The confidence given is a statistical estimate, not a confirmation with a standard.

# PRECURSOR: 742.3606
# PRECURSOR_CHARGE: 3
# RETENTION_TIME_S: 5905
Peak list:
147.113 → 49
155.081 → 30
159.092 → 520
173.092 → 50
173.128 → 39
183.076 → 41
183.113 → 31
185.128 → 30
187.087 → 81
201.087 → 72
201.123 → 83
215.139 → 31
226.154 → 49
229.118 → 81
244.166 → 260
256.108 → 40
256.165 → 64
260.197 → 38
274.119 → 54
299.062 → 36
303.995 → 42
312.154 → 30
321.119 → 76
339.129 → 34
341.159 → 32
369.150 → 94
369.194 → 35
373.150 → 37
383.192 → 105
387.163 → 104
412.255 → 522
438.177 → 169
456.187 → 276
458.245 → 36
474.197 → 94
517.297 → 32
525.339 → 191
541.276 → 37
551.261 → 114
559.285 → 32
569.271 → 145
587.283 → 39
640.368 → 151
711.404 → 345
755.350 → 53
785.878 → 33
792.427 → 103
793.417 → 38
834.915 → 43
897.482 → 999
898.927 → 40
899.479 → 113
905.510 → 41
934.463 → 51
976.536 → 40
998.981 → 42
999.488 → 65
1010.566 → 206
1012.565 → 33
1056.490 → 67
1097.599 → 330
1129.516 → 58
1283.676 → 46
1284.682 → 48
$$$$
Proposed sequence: IDEAQVEQDAQALFQAGELK and a sodium ion in place of a proton (+21.982 Da), position not fixed by the fragments
Reliability: tentative
Ion assignments: y1 (147.113); a2 (201.123); b2 (229.118); y2 (260.197); y5 (517.297); y7 (792.427); y15^2 (834.915); y8 (905.510); y17^2 (934.463); y9 (976.536); y18^2 (998.981); y18^2+i (999.488); y19^2 (1056.490)

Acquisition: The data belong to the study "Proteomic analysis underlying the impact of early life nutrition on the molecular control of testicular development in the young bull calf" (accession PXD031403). The sample originates from Bos taurus. Recorded for this sample: material: testes parenchyma. For digestion, trypsin was used. Instrument: Q Exactive, HCD.